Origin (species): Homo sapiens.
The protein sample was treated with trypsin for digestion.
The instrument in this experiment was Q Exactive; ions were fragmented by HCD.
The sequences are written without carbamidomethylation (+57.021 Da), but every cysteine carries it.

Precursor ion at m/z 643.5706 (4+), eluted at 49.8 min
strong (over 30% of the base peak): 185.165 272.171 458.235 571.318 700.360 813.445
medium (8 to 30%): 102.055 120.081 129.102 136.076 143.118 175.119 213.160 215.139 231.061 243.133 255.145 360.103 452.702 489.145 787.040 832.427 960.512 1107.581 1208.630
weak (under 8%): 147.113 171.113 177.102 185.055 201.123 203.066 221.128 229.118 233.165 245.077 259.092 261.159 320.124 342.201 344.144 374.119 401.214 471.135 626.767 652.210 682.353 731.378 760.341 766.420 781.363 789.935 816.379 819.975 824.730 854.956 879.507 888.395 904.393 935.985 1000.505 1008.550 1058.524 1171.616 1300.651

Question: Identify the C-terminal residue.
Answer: R, arginine.

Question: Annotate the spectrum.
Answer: 175.119 (y1+ +R); 272.171 (y2+ +P); 401.214 (y3+ +E); 458.235 (y4+ +G); 571.318 (y5+ +I); 700.360 (y6+ +E); 813.445 (y7+ +L); 960.512 (y8+ +F); 1107.581 (y9+ +F); 1208.630 (y10+ +T); 789.935 (y13++ +KNK); 935.985 (y15++ +YE); 1000.505 (y16++ +E); 787.040 (y19+++ +DDE); 824.730 (y20+++ +I); 213.160 (b2+ +VI); 255.145 (y2-NH3+); 682.353 (y6-H2O+); 185.165 (a2+); 143.118 (internal IG-CO); 171.113 (internal IG); 201.123 (internal ID-CO); 203.066 (internal DD-CO); 215.139 (internal LE-CO); 229.118 (internal ID); 231.061 (internal DD); 233.165 (internal FL-CO); 243.133 (internal LE); 245.077 (internal DE); 259.092 (internal EE); 261.159 (internal FL); 344.144 (internal IDD); 360.103 (internal DDE); 374.119 (internal DEE); 489.145 (internal DDEE); 102.055 (imm E); 120.081 (imm F); 136.076 (imm Y)

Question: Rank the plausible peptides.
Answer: VIDDEEYEKNKTFFLEIGEPR (secure, 99%)

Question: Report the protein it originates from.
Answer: Sodium/calcium exchanger 1 (SLC8A1, P32418), residues 610 to 630.

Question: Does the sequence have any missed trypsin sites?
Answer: Missed cleavages: 2; C-terminal to K9 and K11.